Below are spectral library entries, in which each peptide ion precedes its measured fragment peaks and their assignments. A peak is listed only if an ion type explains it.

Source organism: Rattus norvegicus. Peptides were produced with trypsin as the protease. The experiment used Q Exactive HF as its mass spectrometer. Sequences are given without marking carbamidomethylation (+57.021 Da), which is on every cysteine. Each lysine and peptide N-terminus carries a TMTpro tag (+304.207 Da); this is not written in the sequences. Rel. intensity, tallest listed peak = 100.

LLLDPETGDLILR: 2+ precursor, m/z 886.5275
175.119 = 9 = y1
305.215 = 8 = whole tag
390.304 = 6 = a1
418.299 = 17 = b1
514.372 = 16 = y4
531.383 = 9 = b2
644.468 = 5 = b3
759.494 = 30 = b4
787.468 = 7 = y7
996.540 = 3 = y9-NH3
1013.563 = 100 = y9
1128.590 = 6 = y10
1241.675 = 5 = y11
1258.688 = 5 = b9
1354.759 = 8 = y12
Match confidence: almost certain

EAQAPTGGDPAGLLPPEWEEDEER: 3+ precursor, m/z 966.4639
141.102 = 3 = internal-AP-CO
169.097 = 4 = internal-AP
175.119 = 2 = y1
199.108 = 2 = internal-PT
226.118 = 11 = internal-PAG
304.162 = 3 = y2
339.203 = 4 = internal-PAGL
428.177 = 11 = internal-PTGGD
433.204 = 4 = y3
434.257 = 3 = b1
505.294 = 3 = b2
633.353 = 14 = b3
676.395 = 3 = a4
677.274 = 3 = y5
704.390 = 40 = b4
806.316 = 3 = y6
902.490 = 5 = b6
959.511 = 3 = b7
992.395 = 9 = y7
1016.533 = 5 = b8
1113.547 = 7 = b9-H2O
1121.438 = 5 = y8
1131.560 = 39 = b9
1218.491 = 18 = y9
1228.612 = 6 = b10
1281.638 = 3 = b11-H2O
1298.524 = 4 = y10-NH3
1299.651 = 4 = b11
1315.544 = 100 = y10
1356.672 = 15 = b12
1428.628 = 7 = y11
1469.755 = 5 = b13
1582.839 = 3 = b14
1598.734 = 2 = y13
Match confidence: almost certain

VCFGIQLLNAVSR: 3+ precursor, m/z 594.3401
120.081 = 32 = F immonium
175.119 = 8 = y1
214.155 = 3 = internal-IQ-CO
228.134 = 3 = internal-LN
242.150 = 5 = internal-IQ
245.125 = 3 = y2-NH3
262.151 = 6 = y2
299.172 = 5 = internal-GIQ
305.215 = 4 = whole tag
361.220 = 4 = y3
376.288 = 4 = a1
404.283 = 20 = b1
432.256 = 8 = y4
529.273 = 4 = y5-NH3
546.300 = 29 = y5
564.314 = 42 = b2
659.384 = 43 = y6
683.388 = 5 = a3
711.383 = 18 = b3
768.404 = 100 = b4
772.468 = 39 = y7
853.493 = 9 = a5
881.489 = 23 = b5
882.517 = 5 = y8-H2O
883.500 = 14 = y8-NH3
900.526 = 38 = y8
1009.547 = 11 = b6
1013.612 = 3 = y9
1070.633 = 4 = y10
1122.631 = 3 = b7
Match confidence: almost certain

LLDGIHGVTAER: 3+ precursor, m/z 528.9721
110.071 = 100 = H immonium
158.092 = 5 = y1-NH3
175.119 = 23 = y1
195.088 = 8 = internal-HG
305.214 = 7 = whole tag
375.195 = 6 = y3
390.304 = 6 = a1
418.299 = 19 = b1
476.246 = 13 = y4
531.383 = 9 = b2
575.315 = 13 = y5
632.336 = 88 = y6
646.409 = 23 = b3
703.431 = 55 = b4
769.395 = 76 = y7
788.520 = 21 = a5
816.516 = 31 = b5
939.501 = 15 = y9
953.574 = 5 = b6
1010.596 = 9 = b7
1054.527 = 11 = y10
1167.612 = 14 = y11
1584.903 = 13 = prec
Match confidence: almost certain